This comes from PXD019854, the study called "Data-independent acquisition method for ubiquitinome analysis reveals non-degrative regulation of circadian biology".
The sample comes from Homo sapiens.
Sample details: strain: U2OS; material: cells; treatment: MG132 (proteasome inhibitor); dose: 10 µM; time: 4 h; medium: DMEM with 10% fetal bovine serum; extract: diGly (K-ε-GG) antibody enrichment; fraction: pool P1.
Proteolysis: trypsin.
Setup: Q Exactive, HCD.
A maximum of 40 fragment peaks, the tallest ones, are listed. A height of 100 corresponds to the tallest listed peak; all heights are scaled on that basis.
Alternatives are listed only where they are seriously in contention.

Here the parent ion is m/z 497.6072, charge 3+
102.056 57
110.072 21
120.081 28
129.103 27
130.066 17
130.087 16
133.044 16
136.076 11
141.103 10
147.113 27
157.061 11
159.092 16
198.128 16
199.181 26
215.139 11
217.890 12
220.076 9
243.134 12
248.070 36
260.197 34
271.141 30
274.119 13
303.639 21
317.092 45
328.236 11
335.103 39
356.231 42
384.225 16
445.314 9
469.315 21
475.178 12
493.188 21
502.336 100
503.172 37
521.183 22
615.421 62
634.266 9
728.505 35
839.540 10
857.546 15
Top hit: C[Carbamidomethyl]SSWIELIK[GG]LK
Confidence: confident
Formula: C67H111N17O19S
Error: +2.3 ppm
Intensity explained: 76%
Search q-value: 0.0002
Precursor neutral mass: 1489.800 Da
Residues whose order the peaks leave open: C1-S2
Peak identities:
102.056  immonium E
129.103  y_1-H2O+
130.087  y_1-NH3+
133.044  a_1+
147.113  y_1+
159.092  immonium W
215.139  internal-IE-CO
220.076  a_2+
243.134  internal-IE
248.070  b_2+
260.197  y_2+
274.119  internal-SW
317.092  b_3-H2O+
328.236  internal-IK[GG]-CO
335.103  b_3+
356.231  internal-IK[GG]
469.315  internal-LIK[GG]
493.188  a_4+
502.336  y_3+
503.172  b_4-H2O+
521.183  b_4+
615.421  y_4+
634.266  b_5+
728.505  y_5+
839.540  y_6-H2O+
857.546  y_6+